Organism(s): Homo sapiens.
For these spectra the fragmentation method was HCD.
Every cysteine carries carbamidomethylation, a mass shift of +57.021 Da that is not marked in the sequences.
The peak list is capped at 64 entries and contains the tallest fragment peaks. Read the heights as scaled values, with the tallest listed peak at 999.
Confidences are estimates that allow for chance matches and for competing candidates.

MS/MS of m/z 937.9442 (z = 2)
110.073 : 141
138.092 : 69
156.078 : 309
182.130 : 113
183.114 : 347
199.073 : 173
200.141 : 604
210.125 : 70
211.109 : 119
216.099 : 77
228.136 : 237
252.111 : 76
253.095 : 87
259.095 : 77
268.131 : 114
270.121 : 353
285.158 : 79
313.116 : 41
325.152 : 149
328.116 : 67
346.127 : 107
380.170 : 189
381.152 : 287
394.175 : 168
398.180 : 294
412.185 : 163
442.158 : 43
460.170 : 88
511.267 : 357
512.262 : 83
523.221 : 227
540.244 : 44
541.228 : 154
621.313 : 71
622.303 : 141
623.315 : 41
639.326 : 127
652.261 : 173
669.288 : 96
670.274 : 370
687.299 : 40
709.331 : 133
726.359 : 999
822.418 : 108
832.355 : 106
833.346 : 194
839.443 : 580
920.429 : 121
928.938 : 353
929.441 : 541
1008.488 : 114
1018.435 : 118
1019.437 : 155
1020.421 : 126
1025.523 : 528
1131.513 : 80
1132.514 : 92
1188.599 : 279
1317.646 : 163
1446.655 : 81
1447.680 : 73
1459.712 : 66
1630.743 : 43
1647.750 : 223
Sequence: QVGGSEEYWLSQIQNH [99%]
Mass error: +7.7 ppm; Share of listed intensity explained: 75%; Backbone bonds with an ion: 11 of 15; Protein's organism: Homo sapiens; Observed mass: 1873.874 Da; Stretches of unproven order: Q1-V2, G4-E7
Labelled peaks:
ion	m/z
y1	156.078
y2	270.121
y3	398.180
y4	511.267
y5	639.326
y6	726.359
y7	839.443
y8	1025.523
y14	1647.750
b2	228.136
b3	285.158
b7	687.299
y2-18	252.111
y2-17	253.095
y3-18	380.170
y3-17	381.152
y5-17	622.303
y6-17	709.331
y7-17	822.418
y8-17	1008.488
b2-18	210.125
b2-17	211.109
b3-17	268.131
b4-17	325.152
b5-17	412.185
b6-18	540.244
b6-17	541.228
b7-18	669.288
b7-17	670.274
b8-18	832.355
b9-18	1018.435
b10-18	1131.513
a2	200.141
precursor-18^2+	928.938
internal SQ	216.099
internal EE	259.095
internal SEE-18	328.116
internal SEE	346.127
imm H	110.073
precursor-18^2+ isotope	929.441
b10-18 isotope	1132.514